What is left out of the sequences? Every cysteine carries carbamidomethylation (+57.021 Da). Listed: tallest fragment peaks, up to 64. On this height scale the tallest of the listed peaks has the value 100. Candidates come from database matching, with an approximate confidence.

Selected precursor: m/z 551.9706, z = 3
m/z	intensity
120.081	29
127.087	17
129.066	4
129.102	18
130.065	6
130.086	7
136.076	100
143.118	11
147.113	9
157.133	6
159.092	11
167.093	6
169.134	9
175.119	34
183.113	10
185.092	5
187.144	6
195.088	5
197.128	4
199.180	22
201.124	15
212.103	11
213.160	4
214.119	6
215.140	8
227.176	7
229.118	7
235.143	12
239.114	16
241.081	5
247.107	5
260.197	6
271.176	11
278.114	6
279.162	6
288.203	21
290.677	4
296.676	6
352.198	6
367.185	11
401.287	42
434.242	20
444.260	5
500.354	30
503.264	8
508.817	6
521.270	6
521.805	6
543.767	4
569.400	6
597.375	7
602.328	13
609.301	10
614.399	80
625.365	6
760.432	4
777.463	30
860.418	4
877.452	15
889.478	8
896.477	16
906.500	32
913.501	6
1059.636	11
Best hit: YVK[Carbamyl]SVQEYNVLLR
Certainty: 50%
Close rivals: [Carbamyl]-YVKSVQEYNVLLR, probability 40%
The fragments leave the site open.
Labelled peaks (first sequence): Imm-Y = 136.076; y1 = 175.119; LL-CO internal = 199.180; VL internal = 213.160; NV internal = 214.119; LL internal = 227.176; a2 = 235.143; y2-NH3 = 271.176; YN internal = 278.114; y2 = 288.203; y3 = 401.287; b3 = 434.242; y4 = 500.354; b4-H2O = 503.264; b4 = 521.270; y5-NH3 = 597.375; b5-H2O = 602.328; y5 = 614.399; y6-NH3 = 760.432; y6 = 777.463; b7-NH3 = 860.418; b7 = 877.452; y7-NH3 = 889.478; y7 = 906.500

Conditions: This one is from Pseudomonas aeruginosa BWHPSA046. Lysate (1 mg/mL) incubated with CyC32yne 200 µM or DMSO overnight; click reaction with desthiobiotin-PEG3-azide; acetone precipitation; streptavidin enrichment; in-gel trypsin digestion; nanoLC-MS/MS on Q Exactive Plus (HCD). Conditions of this sample: strain: PAO1; material: total cell lysate; extract: streptavidin enrichment of desthiobiotin-clicked proteins. Digestion enzyme: trypsin. Measured on Q Exactive Plus. Processing: isotope clusters collapsed and converted to charge 1; other peaks left as measured.